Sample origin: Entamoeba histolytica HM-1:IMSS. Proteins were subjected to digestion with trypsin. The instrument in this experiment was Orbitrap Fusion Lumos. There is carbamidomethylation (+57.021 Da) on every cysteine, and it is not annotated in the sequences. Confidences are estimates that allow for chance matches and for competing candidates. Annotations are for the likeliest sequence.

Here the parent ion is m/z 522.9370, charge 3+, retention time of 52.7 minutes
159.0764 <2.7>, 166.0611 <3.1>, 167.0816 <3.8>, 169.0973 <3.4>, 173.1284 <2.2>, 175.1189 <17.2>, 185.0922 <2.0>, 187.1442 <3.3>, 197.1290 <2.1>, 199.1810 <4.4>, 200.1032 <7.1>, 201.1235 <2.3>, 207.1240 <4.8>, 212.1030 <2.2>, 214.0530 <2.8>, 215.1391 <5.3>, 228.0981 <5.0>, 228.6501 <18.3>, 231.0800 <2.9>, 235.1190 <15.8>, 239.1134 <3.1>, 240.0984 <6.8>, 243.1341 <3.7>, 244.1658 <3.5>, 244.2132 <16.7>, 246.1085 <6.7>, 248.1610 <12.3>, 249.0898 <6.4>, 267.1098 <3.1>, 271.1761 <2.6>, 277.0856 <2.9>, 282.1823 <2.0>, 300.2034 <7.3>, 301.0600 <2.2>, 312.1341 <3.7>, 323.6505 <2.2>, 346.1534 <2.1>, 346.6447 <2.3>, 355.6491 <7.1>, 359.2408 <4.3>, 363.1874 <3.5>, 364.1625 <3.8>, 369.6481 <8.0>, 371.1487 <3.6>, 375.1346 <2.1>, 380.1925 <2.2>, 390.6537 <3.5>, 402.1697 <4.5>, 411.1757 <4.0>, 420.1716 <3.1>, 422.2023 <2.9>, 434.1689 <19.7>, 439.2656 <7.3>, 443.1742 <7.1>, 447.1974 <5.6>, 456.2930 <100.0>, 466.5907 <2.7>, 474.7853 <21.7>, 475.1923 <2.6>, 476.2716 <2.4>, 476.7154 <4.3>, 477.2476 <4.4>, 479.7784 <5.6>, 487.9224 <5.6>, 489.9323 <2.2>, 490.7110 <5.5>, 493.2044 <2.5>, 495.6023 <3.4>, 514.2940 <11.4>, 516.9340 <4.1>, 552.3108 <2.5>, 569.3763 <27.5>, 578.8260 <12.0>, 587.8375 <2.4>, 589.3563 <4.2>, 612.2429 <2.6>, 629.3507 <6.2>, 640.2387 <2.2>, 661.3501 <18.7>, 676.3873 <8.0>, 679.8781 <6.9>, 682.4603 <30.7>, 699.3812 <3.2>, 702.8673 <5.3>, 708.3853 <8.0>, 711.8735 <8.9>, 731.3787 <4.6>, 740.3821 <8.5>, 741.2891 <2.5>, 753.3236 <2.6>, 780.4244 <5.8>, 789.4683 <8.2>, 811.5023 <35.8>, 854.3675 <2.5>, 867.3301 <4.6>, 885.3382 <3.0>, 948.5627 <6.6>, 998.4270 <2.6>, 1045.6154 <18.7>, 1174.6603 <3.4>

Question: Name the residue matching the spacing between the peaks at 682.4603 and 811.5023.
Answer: The match is glutamate (E): gap 129.0420, residue mass 129.0426.

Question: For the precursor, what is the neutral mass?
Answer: With 1.00728 as the proton mass, (m/z − 1.00728) × 3 = 1565.789 Da.

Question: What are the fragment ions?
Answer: 159.0764 int(GT); 169.0973 int(PA); 175.1189 y1; 207.1240 int(PH-CO); 215.1391 int(EI-CO); 228.0981 b3-H2O; 228.6501 y4(2+); 231.0800 int(TM[Oxidation]-H2O); 235.1190 int(PH); 239.1134 int(HE-CO); 243.1341 int(EI); 246.1085 b3; 249.0898 int(TM[Oxidation]); 267.1098 int(HE); 271.1761 y2-NH3; 277.0856 int(M[Oxidation]E); 282.1823 int(IPA); 346.1534 int(EPH-H2O); 359.2408 y3; 364.1625 int(EPH); 369.6481 b7-H2O(2+); 375.1346 b4-H2O; 380.1925 int(HEI); 434.1689 b8-H2O(2+); 439.2656 y4-NH3; 443.1742 b8(2+); 456.2930 y4; 474.7853 y8(2+); 477.2476 int(PHEI); 490.7110 b9-H2O(2+); 493.2044 int(EPHE); 516.9340 parent-H2O(3+); 569.3763 y5; 578.8260 y10-H2O(2+); 587.8375 y10(2+); 629.3507 y11-CH4SO(2+); 661.3501 y11(2+); 679.8781 y12-CH4SO(2+); 682.4603 y6; 702.8673 y12-H2O(2+); 708.3853 y13-CH4SO(2+); 711.8735 y12(2+); 731.3787 y13-H2O(2+); 740.3821 y13(2+); 811.5023 y7; 867.3301 b8-H2O; 885.3382 b8; 948.5627 y8; 998.4270 b9; 1045.6154 y9; 1174.6603 y10

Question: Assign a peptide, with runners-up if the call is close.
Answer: SGTM[Oxidation]EPHEIIPALR - 0.99

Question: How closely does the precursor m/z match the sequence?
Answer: Error +1.3 ppm vs. calculated m/z 522.9363.